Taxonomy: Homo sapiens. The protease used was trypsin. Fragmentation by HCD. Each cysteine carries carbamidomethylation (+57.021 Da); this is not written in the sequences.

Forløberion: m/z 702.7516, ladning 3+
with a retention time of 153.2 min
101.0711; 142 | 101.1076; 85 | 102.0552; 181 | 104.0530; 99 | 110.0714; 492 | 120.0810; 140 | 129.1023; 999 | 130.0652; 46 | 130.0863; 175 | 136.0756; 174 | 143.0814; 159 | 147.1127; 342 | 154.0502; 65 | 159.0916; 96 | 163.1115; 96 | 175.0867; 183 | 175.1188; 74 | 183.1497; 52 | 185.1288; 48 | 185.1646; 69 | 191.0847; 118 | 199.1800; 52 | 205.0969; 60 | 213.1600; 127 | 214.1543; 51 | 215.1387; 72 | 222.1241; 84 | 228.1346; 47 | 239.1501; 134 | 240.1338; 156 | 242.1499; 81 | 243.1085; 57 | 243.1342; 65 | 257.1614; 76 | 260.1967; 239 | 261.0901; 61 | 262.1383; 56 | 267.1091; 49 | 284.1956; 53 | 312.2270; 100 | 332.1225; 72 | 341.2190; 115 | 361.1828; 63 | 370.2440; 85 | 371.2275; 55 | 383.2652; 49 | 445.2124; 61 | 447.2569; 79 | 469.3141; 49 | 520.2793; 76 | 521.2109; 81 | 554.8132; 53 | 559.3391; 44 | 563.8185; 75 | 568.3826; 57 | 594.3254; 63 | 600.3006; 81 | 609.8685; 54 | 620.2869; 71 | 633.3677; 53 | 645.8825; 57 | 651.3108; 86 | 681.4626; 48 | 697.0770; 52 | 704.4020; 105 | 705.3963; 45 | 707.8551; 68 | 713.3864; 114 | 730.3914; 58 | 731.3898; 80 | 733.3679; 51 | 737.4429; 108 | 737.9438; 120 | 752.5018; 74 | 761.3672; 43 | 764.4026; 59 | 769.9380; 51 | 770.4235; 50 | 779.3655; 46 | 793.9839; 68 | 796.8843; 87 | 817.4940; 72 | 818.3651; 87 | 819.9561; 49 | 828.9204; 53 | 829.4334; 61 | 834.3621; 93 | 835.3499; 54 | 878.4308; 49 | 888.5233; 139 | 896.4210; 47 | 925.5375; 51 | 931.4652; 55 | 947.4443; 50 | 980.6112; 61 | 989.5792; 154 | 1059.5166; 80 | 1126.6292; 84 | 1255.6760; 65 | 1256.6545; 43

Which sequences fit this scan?
KQLVVLAVEHTALALMEIK
Assignment confidence: confident
Alternatives: none close

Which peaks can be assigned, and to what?
mz,ion
101.0711,Imm-Q
101.1076,a1
102.0552,Imm-E
104.0530,Imm-M
110.0714,Imm-H
120.0810,b2-H2O(2+)
129.1023,y1-H2O
130.0863,y1-NH3
147.1127,y1
239.1501,b2-H2O
240.1338,b2-NH3
257.1614,b2
260.1967,y2
284.1956,int VLA
312.2270,int LVV
341.2190,int QLV
370.2440,b3
371.2275,y3-H2O
383.2652,int VVLA
445.2124,int ALME
469.3141,b4
520.2793,y4
554.8132,y10-H2O(2+)
559.3391,b10(2+)
563.8185,y10(2+)
568.3826,b5
609.8685,b11(2+)
633.3677,y5
681.4626,b6
697.0770,p-NH3(3+)
704.4020,y6
713.3864,y13(2+)
737.4429,b14(2+)
737.9438,b14(2+) M+1
752.5018,b7
769.9380,y14(2+)
793.9839,b15(2+)
817.4940,y7
888.5233,y8
925.5375,y17(2+)
980.6112,b9
989.5792,y9
1126.6292,y10
1255.6760,y11

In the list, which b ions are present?
b2, b3, b4, b5, b6, b7, b9, b10, b11, b14 and b15.

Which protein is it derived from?
Growth arrest-specific protein 6 (GAS6, Q14393), residues 550 to 568.

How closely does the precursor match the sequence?
The m/z calculates to 702.7500, so the error is +2.2 ppm.